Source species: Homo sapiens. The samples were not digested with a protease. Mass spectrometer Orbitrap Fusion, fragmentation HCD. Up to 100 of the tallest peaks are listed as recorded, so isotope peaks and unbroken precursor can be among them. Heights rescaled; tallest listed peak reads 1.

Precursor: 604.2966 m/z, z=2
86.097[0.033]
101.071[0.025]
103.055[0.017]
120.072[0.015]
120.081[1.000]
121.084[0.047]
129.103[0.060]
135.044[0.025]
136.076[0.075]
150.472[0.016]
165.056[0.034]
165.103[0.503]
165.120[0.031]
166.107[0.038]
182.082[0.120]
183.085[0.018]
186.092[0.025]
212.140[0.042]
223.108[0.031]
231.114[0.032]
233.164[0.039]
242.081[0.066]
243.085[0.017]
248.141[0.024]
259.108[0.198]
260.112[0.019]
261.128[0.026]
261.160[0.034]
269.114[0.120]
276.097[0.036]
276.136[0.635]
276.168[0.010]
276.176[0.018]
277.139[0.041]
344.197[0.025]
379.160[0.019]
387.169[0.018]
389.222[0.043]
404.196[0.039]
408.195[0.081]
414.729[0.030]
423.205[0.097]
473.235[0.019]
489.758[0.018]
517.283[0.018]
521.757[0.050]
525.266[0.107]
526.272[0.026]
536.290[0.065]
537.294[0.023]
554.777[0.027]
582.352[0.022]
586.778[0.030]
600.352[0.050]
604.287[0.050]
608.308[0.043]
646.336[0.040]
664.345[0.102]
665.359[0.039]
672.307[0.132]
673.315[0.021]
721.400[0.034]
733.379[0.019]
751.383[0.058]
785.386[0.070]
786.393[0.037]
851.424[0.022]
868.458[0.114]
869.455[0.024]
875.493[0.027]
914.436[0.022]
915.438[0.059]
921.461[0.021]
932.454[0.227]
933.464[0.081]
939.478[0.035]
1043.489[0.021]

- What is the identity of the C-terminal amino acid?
  Tyrosine (Y).

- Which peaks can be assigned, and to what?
  120.081: immonium F
276.136: b2
932.454: y7
259.108: b2-NH3
672.307: y5
269.114: y2
182.082: y1
868.458: y7-CH4SO
525.266: y4
423.205: b3
408.195: internal FIM(ox)
933.464: y7 iso1
136.076: immonium Y
785.386: y6
536.290: b4
915.438: y7-NH3
521.757: y8-H2O++
121.084: immonium F iso1
389.222: internal QFI
608.308: y5-CH4SO
277.139: b2 iso1
233.164: internal FI-CO
404.196: internal M(ox)KQ
786.393: y6 iso1
939.478: b7
261.160: internal FI
86.097: immonium L/I
261.128: internal IM(ox)
526.272: y4 iso1
101.071: immonium Q
344.197: internal KQS
248.141: a2
869.455: y7-CH4SO iso1
537.294: b4 iso1
914.436: y7-H2O
921.461: b7-H2O
673.315: y5 iso1
1043.489: y8-NH3
260.112: b2-NH3 iso1
379.160: y3-H2O
183.085: y1 iso1
517.283: internal IM(ox)KQ

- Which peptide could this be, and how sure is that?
  FQFIM(ox)KQSY
Chance of being right: 99%

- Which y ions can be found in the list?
  y1, y2, y4, y5, y6 and y7.

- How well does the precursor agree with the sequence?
  Theoretical m/z = 604.2944, thus error = +3.6 ppm.

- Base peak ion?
  Identity of m/z 120.081: immonium F - the immonium ion of phenylalanine.

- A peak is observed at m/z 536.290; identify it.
  m/z 536.290 corresponds to b4, i.e. the first 4 residues (FQFI), charge 1+.